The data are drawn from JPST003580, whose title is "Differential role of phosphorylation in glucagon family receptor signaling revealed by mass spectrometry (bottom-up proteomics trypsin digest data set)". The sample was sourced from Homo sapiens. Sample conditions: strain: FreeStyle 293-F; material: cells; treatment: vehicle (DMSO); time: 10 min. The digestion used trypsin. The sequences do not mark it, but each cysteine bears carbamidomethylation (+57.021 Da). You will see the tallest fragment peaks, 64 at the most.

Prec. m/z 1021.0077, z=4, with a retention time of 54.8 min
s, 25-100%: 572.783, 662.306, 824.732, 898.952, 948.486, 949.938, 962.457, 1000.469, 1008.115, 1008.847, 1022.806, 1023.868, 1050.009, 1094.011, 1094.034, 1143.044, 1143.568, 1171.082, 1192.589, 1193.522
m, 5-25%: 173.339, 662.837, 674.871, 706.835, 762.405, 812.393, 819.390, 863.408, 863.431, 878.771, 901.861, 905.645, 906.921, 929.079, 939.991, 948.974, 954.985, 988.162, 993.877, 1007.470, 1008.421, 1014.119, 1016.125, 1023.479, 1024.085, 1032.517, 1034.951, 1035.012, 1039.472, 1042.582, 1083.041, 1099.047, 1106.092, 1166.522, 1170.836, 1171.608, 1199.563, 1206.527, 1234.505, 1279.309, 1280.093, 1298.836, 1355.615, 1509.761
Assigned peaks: y13^2 706.835, y14 +P 1509.761, y15^2 +Q 819.390, y18^2 +SSS 949.938, y19^2 +T 1000.469, y20^2 +V 1050.009, y22^2 +VS 1143.044, y23^2 +V 1192.589, b14^2 762.405, b17^2 +SSV 898.952, b18^2 +V 948.486, b11-NH3 1143.568, b18-NH3^2 939.991, b20-H2O^2 1032.517, b21-H2O^2 1083.041
Rank 1: TFPSVRQSSGLYSLSSVVSVTSSSQPVTCNVAHPATNTK
Match confidence: 60%